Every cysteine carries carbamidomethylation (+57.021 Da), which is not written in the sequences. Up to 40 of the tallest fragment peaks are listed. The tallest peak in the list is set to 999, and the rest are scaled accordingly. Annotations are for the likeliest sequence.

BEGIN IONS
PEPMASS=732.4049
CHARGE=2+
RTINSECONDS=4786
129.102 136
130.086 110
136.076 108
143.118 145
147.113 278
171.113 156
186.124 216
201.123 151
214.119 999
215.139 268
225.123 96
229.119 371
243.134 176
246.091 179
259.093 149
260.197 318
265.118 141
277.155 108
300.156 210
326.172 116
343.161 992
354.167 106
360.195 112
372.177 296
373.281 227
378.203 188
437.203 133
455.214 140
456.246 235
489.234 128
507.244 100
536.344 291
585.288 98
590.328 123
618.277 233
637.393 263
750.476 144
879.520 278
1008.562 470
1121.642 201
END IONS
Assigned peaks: 147.113 [y1]; 260.197 [y2]; 373.281 [y3]; 536.344 [y4]; 637.393 [y5]; 750.476 [y6]; 879.520 [y7]; 1008.562 [y8]; 1121.642 [y9]; 214.119 [b2]; 343.161 [b3]; 456.246 [b4]; 585.288 [b5]; 129.102 [y1-H2O]; 130.086 [y1-NH3]; 186.124 [a2]; 201.123 [internal-VE-CO]; 215.139 [internal-LT]; 225.123 [internal-EI-H2O]; 229.119 [internal-VE]; 243.134 [internal-EI]; 259.093 [internal-EE]; 265.118 [internal-TY]; 277.155 [internal-YI]; 354.167 [internal-EIE-H2O]; 360.195 [internal-LTY-H2O]; 372.177 [internal-EIE]; 378.203 [internal-LTY]; 507.244 [internal-ELTY]; 136.076 [imm(Y)]
Putative peptide: (carb)-AVEIEELTYIIK [confident, 99%]
Modifications: carbamylation on the N-terminus; Elemental formula: C67H110N14O22; Error: +2.3 ppm; Cleavages seen: 10 of 11; Protein's organism: Homo sapiens; Precursor neutral mass: 1462.795 Da; Residues whose order the peaks leave open: A1-V2

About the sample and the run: In terms of species, the sample is from Homo sapiens. Recorded for this sample: clinical group: histologically normal; time: adult; material: CD4+ T cells; extract: basic reversed-phase peptide fractionation; method: basic reversed-phase fractionation, LTQ Orbitrap Elite; fraction: 12. Protease used: trypsin. Fragmentation was carried out by HCD.